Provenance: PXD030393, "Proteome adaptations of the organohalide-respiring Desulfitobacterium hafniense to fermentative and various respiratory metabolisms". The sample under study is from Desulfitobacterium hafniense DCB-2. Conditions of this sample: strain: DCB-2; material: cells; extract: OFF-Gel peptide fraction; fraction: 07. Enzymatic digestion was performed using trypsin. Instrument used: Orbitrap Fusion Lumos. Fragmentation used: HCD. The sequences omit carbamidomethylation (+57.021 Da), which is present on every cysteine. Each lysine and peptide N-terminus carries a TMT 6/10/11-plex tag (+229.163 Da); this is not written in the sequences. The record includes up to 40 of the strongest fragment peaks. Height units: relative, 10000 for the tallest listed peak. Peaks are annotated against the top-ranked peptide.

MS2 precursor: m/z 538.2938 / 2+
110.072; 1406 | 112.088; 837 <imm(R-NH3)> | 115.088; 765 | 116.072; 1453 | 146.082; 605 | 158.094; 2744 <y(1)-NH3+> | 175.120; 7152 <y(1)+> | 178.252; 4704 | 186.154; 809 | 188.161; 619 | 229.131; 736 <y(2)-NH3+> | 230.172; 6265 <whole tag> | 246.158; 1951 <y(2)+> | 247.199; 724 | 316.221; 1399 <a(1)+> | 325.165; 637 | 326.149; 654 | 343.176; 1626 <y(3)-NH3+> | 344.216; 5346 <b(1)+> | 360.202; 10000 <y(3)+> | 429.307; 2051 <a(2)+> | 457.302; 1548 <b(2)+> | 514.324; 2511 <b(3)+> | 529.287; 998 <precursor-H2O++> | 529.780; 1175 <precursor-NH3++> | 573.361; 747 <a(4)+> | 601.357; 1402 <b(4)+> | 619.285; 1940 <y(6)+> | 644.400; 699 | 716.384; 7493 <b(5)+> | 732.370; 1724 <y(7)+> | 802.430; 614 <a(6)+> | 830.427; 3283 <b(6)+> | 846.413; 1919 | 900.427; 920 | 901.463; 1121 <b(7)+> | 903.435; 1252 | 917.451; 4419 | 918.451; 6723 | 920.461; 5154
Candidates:
- NIGSDNAR (99%)
Modifications: only the fixed ones; Chemical formula: C40[13C]4H75N14[15N]O16; Precursor error: +10.2 ppm; Cleavages seen: 7 of 7; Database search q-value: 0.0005; Protein's organism: Desulfitobacterium hafniense; Neutral mass: 1074.573 Da